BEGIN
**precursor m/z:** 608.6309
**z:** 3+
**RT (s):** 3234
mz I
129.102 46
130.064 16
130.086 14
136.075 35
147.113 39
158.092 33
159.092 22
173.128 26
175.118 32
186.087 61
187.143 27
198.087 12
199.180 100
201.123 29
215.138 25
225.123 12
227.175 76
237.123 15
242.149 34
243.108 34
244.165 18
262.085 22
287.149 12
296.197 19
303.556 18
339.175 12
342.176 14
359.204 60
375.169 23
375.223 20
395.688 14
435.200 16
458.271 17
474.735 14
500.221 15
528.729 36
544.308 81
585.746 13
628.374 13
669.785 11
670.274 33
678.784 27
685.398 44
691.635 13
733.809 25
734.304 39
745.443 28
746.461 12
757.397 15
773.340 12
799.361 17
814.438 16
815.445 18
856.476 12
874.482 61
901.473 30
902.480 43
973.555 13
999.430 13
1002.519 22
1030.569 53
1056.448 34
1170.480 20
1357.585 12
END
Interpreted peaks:
ion	m/z
y(1)	175.118
y(3)	435.200
y(6)	773.340
y(8)	999.430
y(8)^2+	500.221
y(9)	1056.448
y(9)^2+	528.729
y(10)	1170.480
y(10)^2+	585.746
y(11)^2+	678.784
y(13)^2+	799.361
b(2)	227.175
y(1)-17	158.092
y(11)-18^2+	669.785
y(11)-17^2+	670.274
y(12)-18^2+	733.809
y(12)-17^2+	734.304
a(2)	199.180
imm W	159.092
Possible identities: {"LIIQWNGPESNHMER": "almost certain, 99%"}
Modifications: none; Formula: C79H122N24O24S; Calculated mass: 1822.8785 Da; Matched intensity: 33%; Cleavages seen: 8 of 14; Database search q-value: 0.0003; Measured neutral mass: 1822.871 Da
Further peaks fit a co-eluting peptide: NAGVEGSLIVEK, 2+, precursor 608.33. Ions: y(1) 147.113, b(2) 186.087, b(3) 243.108, b(4) 342.176, y(3) 375.223, y(7) 745.443, y(8) 874.482, y(9) 973.555, y(10) 1030.569

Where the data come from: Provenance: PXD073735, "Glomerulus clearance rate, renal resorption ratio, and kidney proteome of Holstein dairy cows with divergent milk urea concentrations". The sample material stems from Bos taurus. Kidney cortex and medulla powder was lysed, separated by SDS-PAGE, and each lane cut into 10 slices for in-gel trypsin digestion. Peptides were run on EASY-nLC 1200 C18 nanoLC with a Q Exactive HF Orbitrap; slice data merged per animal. Conditions of this sample: strain: German Holstein; material: kidney cortex and medulla; medium: total mixed ration, 15% crude protein. Digest: trypsin. The instrument in this experiment was Q Exactive HF.